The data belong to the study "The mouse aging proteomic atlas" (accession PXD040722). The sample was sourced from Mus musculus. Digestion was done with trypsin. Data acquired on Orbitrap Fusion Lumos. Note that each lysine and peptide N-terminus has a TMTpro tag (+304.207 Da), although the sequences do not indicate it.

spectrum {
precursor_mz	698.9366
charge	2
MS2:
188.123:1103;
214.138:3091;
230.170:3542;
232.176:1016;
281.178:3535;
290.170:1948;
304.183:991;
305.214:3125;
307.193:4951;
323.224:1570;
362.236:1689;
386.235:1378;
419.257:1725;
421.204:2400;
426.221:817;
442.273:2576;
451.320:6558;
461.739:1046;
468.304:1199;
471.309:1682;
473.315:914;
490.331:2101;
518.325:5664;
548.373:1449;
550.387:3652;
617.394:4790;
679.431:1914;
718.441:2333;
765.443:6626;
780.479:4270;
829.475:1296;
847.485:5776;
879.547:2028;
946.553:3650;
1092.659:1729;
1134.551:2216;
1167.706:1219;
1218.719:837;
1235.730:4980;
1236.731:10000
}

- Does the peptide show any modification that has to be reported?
  Modifications to report: none.

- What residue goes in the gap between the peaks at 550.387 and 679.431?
  Measured gap 129.044 versus residue mass 129.043: a match to glutamate (E).

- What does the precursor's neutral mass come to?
  1395.859 Da, the result of (m/z minus 1.00728) times 2.

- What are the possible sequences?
  - GGVVTEVK [0.99]

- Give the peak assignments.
  305.214  cleaved tag
362.236  b1
419.257  b2
451.320  y1
490.331  a3
518.325  b3
550.387  y2
617.394  b4
679.431  y3
718.441  b5
780.479  y4
829.475  b6-H2O
847.485  b6
879.547  y5
946.553  b7